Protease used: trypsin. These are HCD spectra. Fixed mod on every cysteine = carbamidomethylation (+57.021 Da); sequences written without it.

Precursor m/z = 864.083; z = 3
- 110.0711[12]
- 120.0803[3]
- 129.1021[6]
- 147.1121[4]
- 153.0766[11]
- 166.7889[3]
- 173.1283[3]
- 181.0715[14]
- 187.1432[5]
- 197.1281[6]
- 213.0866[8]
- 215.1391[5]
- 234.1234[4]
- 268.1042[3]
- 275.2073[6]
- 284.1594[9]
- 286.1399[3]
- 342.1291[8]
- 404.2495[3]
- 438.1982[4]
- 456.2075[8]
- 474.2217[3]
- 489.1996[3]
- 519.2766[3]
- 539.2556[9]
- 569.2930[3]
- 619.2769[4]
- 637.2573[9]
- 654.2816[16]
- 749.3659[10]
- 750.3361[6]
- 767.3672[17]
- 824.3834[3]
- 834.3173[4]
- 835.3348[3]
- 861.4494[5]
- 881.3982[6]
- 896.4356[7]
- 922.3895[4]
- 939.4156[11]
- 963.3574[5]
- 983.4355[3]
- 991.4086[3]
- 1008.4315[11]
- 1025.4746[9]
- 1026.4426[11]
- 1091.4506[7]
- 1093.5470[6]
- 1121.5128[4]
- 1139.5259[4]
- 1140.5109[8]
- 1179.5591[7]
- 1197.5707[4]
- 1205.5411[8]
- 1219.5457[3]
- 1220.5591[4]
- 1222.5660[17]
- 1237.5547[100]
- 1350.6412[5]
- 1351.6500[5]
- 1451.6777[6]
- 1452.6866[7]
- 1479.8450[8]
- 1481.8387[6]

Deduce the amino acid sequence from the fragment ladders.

The precursor appears at m/z 864.083 with charge 3+; its neutral mass is 2589.227 Da.

y-ion ladder, read starting at the C-terminus, from H2O plus a proton (19.018):
y1 147.1121: +128.0943 = K
y2 275.2073: +128.0952 = K
y3 404.2495: +129.0422 = E
y4 519.2766: +115.0271 = D
y6 749.3659: +230.0893 = possibly E + T, or M + V
y7 896.4356: +147.0697 = F
y8 1025.4746: +129.0390 = E
y9 1140.5109: +115.0363 = D
y10 1237.5547: +97.0438 = P
y11 1350.6412: +113.0865 = L/I
y12 1451.6777: +101.0365 = T
The gap from the last y ion to the whole peptide (MH+) is 1138.56, which corresponds to a gap, left open

Take a proton (1.007) as the start and read the b series from the N-terminus:
b1 181.0715: +180.0642 = H with the terminal +43.01
b2 268.1042: +87.0327 = S
b? 539.2556: +271.1514 = a gap, left open
b? 654.2816: +115.0260 = D
b? 767.3672: +113.0856 = L/I
b? 824.3834: +57.0162 = G
b? 939.4156: +115.0322 = D
b? 1026.4426: +87.0270 = S
b? 1139.5259: +113.0833 = L/I

What the steps support is (carb)-HS(271.1514 Da)DLGDSLTLPDEF(230.0893 Da)DEKK; they leave the rest open. L is written for L/I.

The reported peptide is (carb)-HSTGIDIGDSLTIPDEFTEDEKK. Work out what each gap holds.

The gap of 271.1514 is TGI, calculated 271.153.
The gap of 230.0893 is TE, calculated 230.090.
Calculated mass 2589.208 Da; observed 2589.227 Da.

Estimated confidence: 99%
Fragment matches: y10 (1237.5547), b22²⁺ (1222.5660), b7 (767.3672), b6 (654.2816), b1 (181.0715), imm. H (110.0711), b9 (939.4156), b10-H2O (1008.4315), b10 (1026.4426), a1 (153.0766), y6 (749.3659), y8 (1025.4746), b5 (539.2556), internal PDE (342.1291), internal PD (213.0866), y9 (1140.5109), y12 isotope (1452.6866), y7 (896.4356), y1-H2O (129.1021), y12 (1451.6777), y2 (275.2073), internal LT-H2O (197.1281), y11 isotope (1351.6500), internal LT (215.1391), internal LT-CO (187.1432), y11 (1350.6412), b11 (1139.5259), b11-H2O (1121.5128), y10²⁺ (619.2769), y10-H2O isotope (1220.5591), y1 (147.1121), y3 (404.2495), b2 (268.1042), y4 (519.2766), internal GID (286.1399), internal PDEF (489.1996), imm. F (120.0803), b8 (824.3834), y10-H2O (1219.5457)